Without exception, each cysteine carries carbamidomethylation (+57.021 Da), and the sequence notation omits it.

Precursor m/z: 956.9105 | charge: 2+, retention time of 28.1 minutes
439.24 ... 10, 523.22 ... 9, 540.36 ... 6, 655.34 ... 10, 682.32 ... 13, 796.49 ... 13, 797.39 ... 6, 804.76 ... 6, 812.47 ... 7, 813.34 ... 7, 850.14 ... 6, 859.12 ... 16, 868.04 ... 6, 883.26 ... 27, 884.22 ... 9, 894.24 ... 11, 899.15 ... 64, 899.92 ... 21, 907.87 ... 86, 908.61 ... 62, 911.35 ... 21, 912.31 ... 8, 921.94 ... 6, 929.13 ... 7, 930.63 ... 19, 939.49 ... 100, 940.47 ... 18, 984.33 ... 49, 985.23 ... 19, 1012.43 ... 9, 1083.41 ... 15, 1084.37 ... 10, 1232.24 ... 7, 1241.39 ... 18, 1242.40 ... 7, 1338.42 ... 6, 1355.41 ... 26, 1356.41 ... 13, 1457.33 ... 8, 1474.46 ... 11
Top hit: GTENGVNGTVTSNGADS[Phospho]PR - strong
Elemental formula: C71H118N25O35P
Theoretical neutral mass: 1911.7960 Da
Share of listed intensity explained: 51%
Bond coverage: 8 of 18
Taxon: Mus musculus
Measured neutral mass: 1911.806 Da
Identified fragments: y3 439.24, y6 682.32, y7 796.49, y8 883.26, y9 984.33, y10 1083.41, y12 1241.39, y13 1355.41, b16 1474.46, y13-NH3 1338.42, b6-H2O 540.36, b7-NH3 655.34, b9-H2O 812.47, b10-H2O 911.35, b11-H2O 1012.43, p-H3PO4²⁺ 907.87, y7 13C 797.39, y8 13C 884.22, y9 13C 985.23, y10 13C 1084.37, y12 13C 1242.40, y13 13C 1356.41

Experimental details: Derived from Mus musculus. Conditions of this sample: run type: fraction series; material: testis; extract: phosphopeptides, SCX-IMAC enrichment; fraction: 4. Digestion enzyme: trypsin. Peptides were fragmented with CID and the spectra were recorded on LTQ Orbitrap. Low-resolution MS/MS; allow 0.5 m/z on fragment masses.